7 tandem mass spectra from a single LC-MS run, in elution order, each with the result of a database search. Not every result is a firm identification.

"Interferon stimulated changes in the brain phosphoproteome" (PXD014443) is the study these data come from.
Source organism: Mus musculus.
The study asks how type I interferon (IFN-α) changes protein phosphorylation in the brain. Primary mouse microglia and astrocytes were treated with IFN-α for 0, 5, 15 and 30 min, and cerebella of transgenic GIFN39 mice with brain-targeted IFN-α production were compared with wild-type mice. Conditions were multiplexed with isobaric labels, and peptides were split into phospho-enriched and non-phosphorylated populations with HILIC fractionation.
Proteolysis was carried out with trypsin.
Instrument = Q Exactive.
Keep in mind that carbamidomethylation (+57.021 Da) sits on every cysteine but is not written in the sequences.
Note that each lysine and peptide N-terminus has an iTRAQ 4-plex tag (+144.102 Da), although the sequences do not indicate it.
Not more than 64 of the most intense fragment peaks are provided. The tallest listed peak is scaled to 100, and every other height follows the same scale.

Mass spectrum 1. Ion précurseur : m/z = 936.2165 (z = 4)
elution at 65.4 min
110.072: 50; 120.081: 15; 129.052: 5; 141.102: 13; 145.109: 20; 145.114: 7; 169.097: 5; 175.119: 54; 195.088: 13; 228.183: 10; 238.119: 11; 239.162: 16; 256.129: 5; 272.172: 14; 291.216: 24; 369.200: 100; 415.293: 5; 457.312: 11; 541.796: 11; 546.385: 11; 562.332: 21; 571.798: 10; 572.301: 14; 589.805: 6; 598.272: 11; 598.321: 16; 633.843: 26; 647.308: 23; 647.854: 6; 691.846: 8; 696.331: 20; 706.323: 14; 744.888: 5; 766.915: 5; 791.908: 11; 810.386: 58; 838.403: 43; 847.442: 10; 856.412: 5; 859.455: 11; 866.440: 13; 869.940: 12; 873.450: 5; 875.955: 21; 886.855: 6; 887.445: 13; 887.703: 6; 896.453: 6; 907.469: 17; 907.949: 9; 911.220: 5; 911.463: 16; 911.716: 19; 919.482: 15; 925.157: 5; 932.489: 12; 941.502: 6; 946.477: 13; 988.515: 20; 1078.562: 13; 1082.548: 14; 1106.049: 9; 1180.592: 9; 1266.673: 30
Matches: {"RRS(ph)LEPSENVHGAGGAFPASQTPSKPASADGHR selected as M+2": "fairly confident", "RRSLEPS(ph)ENVHGAGGAFPASQTPSKPASADGHR selected as M+2": "doubtful"}
Mods: phosphorylation on S3
Elemental formula: C149[13C]6H248N51[15N]2O53P
Protein's organism: Mus musculus
Identified fragments (best match): {"imm. H": 110.072, "imm. F": 120.081, "int PA-CO": 141.102, "whole tag": 145.109, "int PA": 169.097, "y1": 175.119, "int HG": 195.088, "int PAS-H2O": 238.119, "int PAS": 256.129, "y3": 369.200, "b2": 457.312, "y9++": 541.796, "b9-H3PO4++": 598.321, "y11++": 633.843, "b9++": 647.308, "b10-H3PO4++": 647.854, "b18+++": 696.331, "b12-H3PO4++": 744.888, "y14++": 791.908, "y8": 810.386, "b5": 866.440, "y16++": 875.955, "parent-H3PO4++++": 911.220, "parent-H3PO4++++ isotope": 911.463, "parent-H3PO4++++ 2nd isotope": 911.716, "y22++": 1106.049, "y11": 1266.673}

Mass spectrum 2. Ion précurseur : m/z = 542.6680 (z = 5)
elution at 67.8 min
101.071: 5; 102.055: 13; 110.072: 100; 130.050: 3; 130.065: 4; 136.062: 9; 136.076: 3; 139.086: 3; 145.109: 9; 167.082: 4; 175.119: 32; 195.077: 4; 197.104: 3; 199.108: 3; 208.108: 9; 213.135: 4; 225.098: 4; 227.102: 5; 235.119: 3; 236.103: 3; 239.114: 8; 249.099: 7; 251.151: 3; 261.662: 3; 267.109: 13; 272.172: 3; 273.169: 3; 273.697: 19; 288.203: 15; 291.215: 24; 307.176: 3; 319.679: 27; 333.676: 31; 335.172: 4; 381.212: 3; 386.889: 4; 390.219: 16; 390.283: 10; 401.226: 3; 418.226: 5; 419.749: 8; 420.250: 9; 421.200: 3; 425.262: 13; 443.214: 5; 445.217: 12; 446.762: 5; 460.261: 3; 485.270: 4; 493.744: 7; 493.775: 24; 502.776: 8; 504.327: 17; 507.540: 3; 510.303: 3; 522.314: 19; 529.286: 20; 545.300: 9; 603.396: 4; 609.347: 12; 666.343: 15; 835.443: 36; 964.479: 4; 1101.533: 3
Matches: {"QQQHLLQS(ph)PVSHHEPESPHLR selected as M+1": "fairly confident"}
Mods: phosphorylation on S8
Elemental formula: C111[13C]3H179N37[15N]O37P
Protein's organism: Mus musculus
Identified fragments: {"imm. Q": 101.071, "imm. E": 102.055, "imm. H": 110.072, "whole tag": 145.109, "y1": 175.119, "int SH-CO": 197.104, "int EP-CO": 199.108, "y3++": 213.135, "int SH": 225.098, "int EP": 227.102, "int PH": 235.119, "int HE-CO": 239.114, "int HE-H2O": 249.099, "int HL": 251.151, "y4++": 261.662, "int HE": 267.109, "b1": 273.169, "y2": 288.203, "b4++": 333.676, "b5-H2O++": 381.212, "b5++": 390.219, "b2": 401.226, "y7++": 418.226, "y3": 425.262, "b6++": 446.762, "y4": 522.314, "b3": 529.286, "b8-H3PO4++": 545.300, "y5": 609.347, "b4": 666.343, "y7": 835.443, "y8": 964.479}

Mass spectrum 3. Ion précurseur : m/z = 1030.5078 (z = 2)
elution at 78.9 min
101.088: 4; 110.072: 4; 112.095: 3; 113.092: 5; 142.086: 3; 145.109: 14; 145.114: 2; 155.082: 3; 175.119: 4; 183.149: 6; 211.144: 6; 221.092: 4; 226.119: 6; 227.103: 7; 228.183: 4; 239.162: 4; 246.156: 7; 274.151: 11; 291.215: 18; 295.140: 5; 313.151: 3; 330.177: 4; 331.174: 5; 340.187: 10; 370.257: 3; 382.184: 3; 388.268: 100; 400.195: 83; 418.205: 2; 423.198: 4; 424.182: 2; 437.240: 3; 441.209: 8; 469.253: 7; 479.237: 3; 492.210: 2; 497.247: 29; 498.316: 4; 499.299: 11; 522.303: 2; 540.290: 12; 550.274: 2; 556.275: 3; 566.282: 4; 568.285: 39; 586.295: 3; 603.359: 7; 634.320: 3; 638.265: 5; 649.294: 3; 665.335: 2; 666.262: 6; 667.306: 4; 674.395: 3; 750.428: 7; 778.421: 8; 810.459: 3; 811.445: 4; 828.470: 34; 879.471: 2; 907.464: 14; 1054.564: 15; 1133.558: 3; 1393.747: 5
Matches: {"EGS(ph)PAPLEPEPGASQPK selected as M+1": "confident"}
Mods: phosphorylation on S3
Elemental formula: C81[13C]6H140N21[15N]2O32P
Protein's organism: Mus musculus
Identified fragments: {"whole tag": 145.109, "int PG": 155.082, "int PL-CO": 183.149, "int PL": 211.144, "int QP": 226.119, "int EP": 227.103, "a1": 246.156, "b1": 274.151, "y1": 291.215, "int SQP-H2O": 295.140, "int SQP": 313.151, "b2": 331.174, "int PLE": 340.187, "y2-H2O": 370.257, "y2": 388.268, "b3-H3PO4": 400.195, "int PLEP": 437.240, "int PGASQ": 441.209, "b4-H3PO4": 497.247, "y3-H2O": 498.316, "y3-NH3": 499.299, "int PLEPE": 566.282, "b5-H3PO4": 568.285, "y4": 603.359, "a5": 638.265, "b6-H3PO4": 665.335, "b5": 666.262, "y5": 674.395, "b7-H3PO4": 778.421, "y7-H2O": 810.459, "y7-NH3": 811.445, "y7": 828.470, "b8-H3PO4": 907.464, "y9": 1054.564, "b10-H3PO4": 1133.558, "y12": 1393.747}

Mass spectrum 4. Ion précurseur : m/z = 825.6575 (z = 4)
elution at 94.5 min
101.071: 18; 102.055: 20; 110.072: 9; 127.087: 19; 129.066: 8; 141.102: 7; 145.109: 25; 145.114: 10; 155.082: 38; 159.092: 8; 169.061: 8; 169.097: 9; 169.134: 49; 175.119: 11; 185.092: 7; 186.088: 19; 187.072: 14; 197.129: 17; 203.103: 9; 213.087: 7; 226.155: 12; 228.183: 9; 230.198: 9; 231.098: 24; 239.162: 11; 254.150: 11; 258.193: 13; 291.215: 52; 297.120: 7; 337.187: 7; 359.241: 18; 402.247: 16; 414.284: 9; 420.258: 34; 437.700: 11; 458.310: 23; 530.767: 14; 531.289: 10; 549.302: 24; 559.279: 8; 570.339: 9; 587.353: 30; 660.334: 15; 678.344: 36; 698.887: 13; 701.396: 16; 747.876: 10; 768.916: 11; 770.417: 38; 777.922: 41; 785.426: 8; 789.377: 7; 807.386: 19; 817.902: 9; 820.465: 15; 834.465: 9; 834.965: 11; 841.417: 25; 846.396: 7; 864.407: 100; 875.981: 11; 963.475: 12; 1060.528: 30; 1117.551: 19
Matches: {"LTVENS(ph)PKQETGITEGQGPVGEEEEK selected as M+2": "fairly confident", "LTVENS(ph)PKQETGITEGQ(deam)GPVGEEEEK selected as M+1": "doubtful"}
Mods: phosphorylation on S6
Elemental formula: C128[13C]9H226N34[15N]3O54P
Protein's organism: Mus musculus
Identified fragments (best match): {"imm. Q": 101.071, "imm. E": 102.055, "int GP-CO": 127.087, "whole tag": 145.109, "int GP": 155.082, "int EG-H2O": 169.061, "int PV-CO": 169.134, "int GQ": 186.088, "int EG": 187.072, "int PV": 197.129, "int ET-CO": 203.103, "int ET-H2O": 213.087, "a1": 230.198, "int ET": 231.098, "int GPV": 254.150, "b1": 258.193, "y1": 291.215, "b2": 359.241, "y2-H2O": 402.247, "y2": 420.258, "b3": 458.310, "y8++": 530.767, "y3-H2O": 531.289, "y3": 549.302, "y9++": 559.279, "b8-H3PO4++": 570.339, "b4": 587.353, "y4-H2O": 660.334, "y4": 678.344, "b10-H3PO4++": 698.887, "b5": 701.396, "b10++": 747.876, "b6-H3PO4": 770.417, "b12-H3PO4++": 777.922, "int PKQETG": 785.426, "y5-H2O": 789.377, "y5": 807.386, "b12-H2O++": 817.902, "b13-H3PO4++": 834.465, "b13-H3PO4++ isotope": 834.965, "y6-H2O": 846.396, "y6": 864.407, "y7": 963.475, "y8": 1060.528, "y9": 1117.551}

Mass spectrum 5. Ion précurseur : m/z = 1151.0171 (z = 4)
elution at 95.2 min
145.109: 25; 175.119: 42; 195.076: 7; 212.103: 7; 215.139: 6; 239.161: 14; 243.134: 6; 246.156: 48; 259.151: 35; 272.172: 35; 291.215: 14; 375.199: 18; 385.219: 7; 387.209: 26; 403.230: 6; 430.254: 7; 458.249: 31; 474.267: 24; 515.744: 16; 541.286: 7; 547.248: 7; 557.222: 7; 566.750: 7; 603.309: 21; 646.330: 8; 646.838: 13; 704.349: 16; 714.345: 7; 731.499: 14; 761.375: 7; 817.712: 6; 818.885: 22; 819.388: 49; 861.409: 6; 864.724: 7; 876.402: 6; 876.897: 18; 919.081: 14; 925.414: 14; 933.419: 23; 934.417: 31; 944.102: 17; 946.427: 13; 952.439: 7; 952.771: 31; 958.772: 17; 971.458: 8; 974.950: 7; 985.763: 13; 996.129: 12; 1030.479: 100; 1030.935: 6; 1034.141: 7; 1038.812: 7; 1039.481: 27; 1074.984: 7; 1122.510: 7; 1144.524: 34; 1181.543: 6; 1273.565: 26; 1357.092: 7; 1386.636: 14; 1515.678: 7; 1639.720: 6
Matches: {"NQATSASSEKDNDDDQS(ph)DKGTYTIELENPNSEEVEAR selected as M+2": "tentative", "NQATSASSEKDNDDDQSDKGTYT(ph)IELENPNSEEVEAR selected as M+2": "doubtful", "NQATSASSEKDNDDDQSDKGT(ph)YTIELENPNSEEVEAR selected as M+2": "doubtful", "NQATSASSEKDNDDDQSDKGTY(ph)TIELENPNSEEVEAR selected as M+2": "doubtful"}
Protein's organism: Mus musculus
Identified fragments (best match): {"whole tag": 145.109, "y1": 175.119, "int NP": 212.103, "int TI": 215.139, "int IE": 243.134, "y2": 246.156, "b1": 259.151, "y3": 375.199, "b2": 387.209, "a3": 430.254, "b3": 458.249, "y4": 474.267, "y9++": 515.744, "b4-H2O": 541.286, "int PNSEE": 557.222, "y5": 603.309, "b5": 646.330, "b10++": 646.838, "b11++": 704.349, "y6-H2O": 714.345, "b12++": 761.375, "b13++": 818.885, "y7": 819.388, "b14++": 876.402, "b14++ isotope": 876.897, "y8": 933.419, "y8 isotope": 934.417, "y9": 1030.479, "y10": 1144.524, "y11": 1273.565, "y12": 1386.636, "y13": 1515.678}

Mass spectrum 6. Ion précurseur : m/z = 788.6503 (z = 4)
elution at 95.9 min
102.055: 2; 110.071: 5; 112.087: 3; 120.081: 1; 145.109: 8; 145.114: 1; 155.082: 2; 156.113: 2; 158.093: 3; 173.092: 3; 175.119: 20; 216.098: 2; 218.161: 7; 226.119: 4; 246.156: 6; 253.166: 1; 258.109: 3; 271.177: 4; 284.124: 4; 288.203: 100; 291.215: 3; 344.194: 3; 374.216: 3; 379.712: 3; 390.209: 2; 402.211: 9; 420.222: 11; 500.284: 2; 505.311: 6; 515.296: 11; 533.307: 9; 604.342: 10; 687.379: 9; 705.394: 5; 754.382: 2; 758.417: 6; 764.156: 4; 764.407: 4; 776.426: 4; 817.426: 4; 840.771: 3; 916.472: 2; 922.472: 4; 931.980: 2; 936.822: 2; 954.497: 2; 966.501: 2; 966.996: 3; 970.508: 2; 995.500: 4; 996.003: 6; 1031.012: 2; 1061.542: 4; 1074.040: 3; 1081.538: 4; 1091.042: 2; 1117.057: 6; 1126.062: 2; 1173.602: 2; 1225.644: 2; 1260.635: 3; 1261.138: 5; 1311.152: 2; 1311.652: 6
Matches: {"TSSIATALNTSGAGGSRPAQAVRAS(ph)NPDLR selected as M+1": "tentative", "TSSIATALNTSGAGGS(ph)RPAQAVRASNPDLR selected as M+1": "doubtful", "TSSIATALNTS(ph)GAGGSRPAQAVRASNPDLR selected as M+1": "doubtful", "TSSIATALNT(ph)SGAGGSRPAQAVRASNPDLR selected as M+1": "doubtful"}
Protein's organism: Mus musculus
Identified fragments (best match): {"imm. R-NH3": 112.087, "whole tag": 145.109, "int AT-H2O": 155.082, "y1-NH3": 158.093, "int AT": 173.092, "y1": 175.119, "int NT": 216.098, "a1": 218.161, "b1": 246.156, "y2-NH3": 271.177, "y2": 288.203, "b3-H2O": 402.211, "b3": 420.222, "y4": 500.284, "a4": 505.311, "b4-H2O": 515.296, "b4": 533.307, "b5": 604.342, "b6-H2O": 687.379, "b6": 705.394, "y7-H3PO4": 754.382, "b7-H2O": 758.417, "b7": 776.426}

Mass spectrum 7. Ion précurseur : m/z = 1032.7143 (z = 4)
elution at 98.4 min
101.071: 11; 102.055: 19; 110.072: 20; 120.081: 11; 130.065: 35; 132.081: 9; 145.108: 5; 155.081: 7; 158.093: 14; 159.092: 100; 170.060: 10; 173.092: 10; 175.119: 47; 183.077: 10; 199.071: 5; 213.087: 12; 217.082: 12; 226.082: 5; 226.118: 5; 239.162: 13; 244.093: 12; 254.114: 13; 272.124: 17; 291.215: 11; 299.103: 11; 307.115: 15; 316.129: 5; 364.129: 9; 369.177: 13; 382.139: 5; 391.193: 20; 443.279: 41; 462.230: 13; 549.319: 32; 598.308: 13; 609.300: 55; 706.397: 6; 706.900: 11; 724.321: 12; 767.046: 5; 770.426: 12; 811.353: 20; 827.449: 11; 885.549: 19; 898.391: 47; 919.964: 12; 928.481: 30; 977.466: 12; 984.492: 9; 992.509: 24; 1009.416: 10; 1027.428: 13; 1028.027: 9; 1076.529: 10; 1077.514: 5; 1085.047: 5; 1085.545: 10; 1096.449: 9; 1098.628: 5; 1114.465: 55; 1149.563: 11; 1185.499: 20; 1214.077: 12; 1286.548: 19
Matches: {"RTAAKS(ph)PDLSNQNSDQANEEWETASESSDFASER selected as M+2": "fairly confident"}
Mods: phosphorylation on S6
Elemental formula: C160[13C]6H258N49[15N]2O70P
Protein's organism: Mus musculus
Identified fragments: {"imm. Q": 101.071, "imm. E": 102.055, "imm. F": 120.081, "whole tag": 145.108, "int TA-H2O": 155.081, "y1-NH3": 158.093, "imm. W": 159.092, "int TA": 173.092, "y1": 175.119, "int SE-H2O": 199.071, "int PD": 213.087, "int SE": 217.082, "int DQ": 244.093, "int EW": 316.129, "y3": 391.193, "b6-H3PO4++": 443.279, "y4": 462.230, "b8-H3PO4++": 549.319, "b8++": 598.308, "y5": 609.300, "b11-H3PO4++": 706.397, "b11-H3PO4++ isotope": 706.900, "y6": 724.321, "b12-H3PO4++": 770.426, "y7": 811.353, "b13-H3PO4++": 827.449, "b6-H3PO4": 885.549, "y8": 898.391, "b14++": 919.964, "b15-H3PO4++": 928.481, "b15++": 977.466, "b16-H3PO4++": 992.509, "y9-H2O": 1009.416, "y9": 1027.428, "b17-H3PO4++": 1028.027, "b18-H3PO4++": 1085.047, "b18-H3PO4++ isotope": 1085.545, "y10-H2O": 1096.449, "y10": 1114.465, "b19-H3PO4++": 1149.563, "y11": 1185.499, "b20-H3PO4++": 1214.077, "y12": 1286.548}